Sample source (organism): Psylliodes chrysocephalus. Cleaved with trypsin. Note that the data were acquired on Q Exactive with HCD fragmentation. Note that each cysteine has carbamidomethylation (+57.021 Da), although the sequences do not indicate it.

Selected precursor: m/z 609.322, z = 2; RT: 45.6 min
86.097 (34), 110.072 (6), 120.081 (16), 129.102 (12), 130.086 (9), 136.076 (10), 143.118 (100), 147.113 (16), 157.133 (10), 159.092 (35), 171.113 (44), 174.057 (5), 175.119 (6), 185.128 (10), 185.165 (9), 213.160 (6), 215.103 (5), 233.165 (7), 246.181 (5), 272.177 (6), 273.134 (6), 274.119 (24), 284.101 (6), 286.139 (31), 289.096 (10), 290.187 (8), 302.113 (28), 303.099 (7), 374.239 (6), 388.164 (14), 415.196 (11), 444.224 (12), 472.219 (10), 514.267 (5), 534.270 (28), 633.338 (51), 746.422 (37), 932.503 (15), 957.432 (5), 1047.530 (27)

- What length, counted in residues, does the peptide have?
  Its length is 10 residues.

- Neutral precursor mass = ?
  The calculation (m/z − 1.00728) × 2 returns 1216.629 Da.

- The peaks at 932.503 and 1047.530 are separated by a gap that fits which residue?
  Measured gap 115.027 versus residue mass 115.027: a match to aspartate (D).

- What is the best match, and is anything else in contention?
  AVDWIVCQVK [firm]

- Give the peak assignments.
  86.097 (imm. L/I) | 129.102 (y1-H2O) | 130.086 (y1-NH3) | 143.118 (a2) | 147.113 (y1) | 159.092 (imm. W) | 171.113 (b2) | 185.165 (int. IV-CO) | 213.160 (int. IV) | 215.103 (int. VD) | 246.181 (y2) | 274.119 (int. DW-CO) | 286.139 (b3) | 289.096 (int. CQ) | 302.113 (int. DW) | 374.239 (y3) | 388.164 (int. VCQ) | 415.196 (int. DWI) | 444.224 (a4) | 472.219 (b4) | 514.267 (int. VDWI) | 534.270 (y4) | 633.338 (y5) | 746.422 (y6) | 932.503 (y7) | 1047.530 (y8)

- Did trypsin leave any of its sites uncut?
  None.